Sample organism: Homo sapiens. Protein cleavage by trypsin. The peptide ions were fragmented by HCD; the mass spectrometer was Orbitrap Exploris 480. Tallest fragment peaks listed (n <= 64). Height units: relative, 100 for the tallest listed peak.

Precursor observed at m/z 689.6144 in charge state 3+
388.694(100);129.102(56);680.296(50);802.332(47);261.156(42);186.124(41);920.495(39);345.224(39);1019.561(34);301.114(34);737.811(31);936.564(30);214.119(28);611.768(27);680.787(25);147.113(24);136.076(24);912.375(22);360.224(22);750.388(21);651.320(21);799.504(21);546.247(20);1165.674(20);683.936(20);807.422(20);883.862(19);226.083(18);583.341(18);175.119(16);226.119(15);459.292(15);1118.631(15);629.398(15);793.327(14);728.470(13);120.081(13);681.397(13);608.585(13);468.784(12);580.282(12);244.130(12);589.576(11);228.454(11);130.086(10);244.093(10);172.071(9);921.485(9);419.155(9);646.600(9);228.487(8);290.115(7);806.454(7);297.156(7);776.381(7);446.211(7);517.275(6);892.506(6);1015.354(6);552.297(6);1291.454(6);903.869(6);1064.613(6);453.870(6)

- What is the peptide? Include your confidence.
  [Acetyl]-SNGYEDHMAEDCRGDIGR (prob. 0.99)

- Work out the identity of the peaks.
  136.076 is imm(Y), 172.071 is internal NG, 175.119 is y_1, 226.083 is b_2-18, 244.093 is b_2, 301.114 is b_3, 345.224 is y_3, 388.694 is y_7^2, 446.211 is y_8^2, 517.275 is y_5, 546.247 is y_10^2, 589.576 is y_15^3, 608.585 is y_16^3, 611.768 is y_11^2, 646.600 is y_17^3, 680.296 is y_12^2, 683.936 is parent-17^3, 737.811 is y_13^2, 776.381 is y_7, 793.327 is y_14-18^2, 802.332 is y_14^2, 883.862 is y_15^2, 903.869 is y_16-17^2, 912.375 is y_16^2, 1291.454 is b_11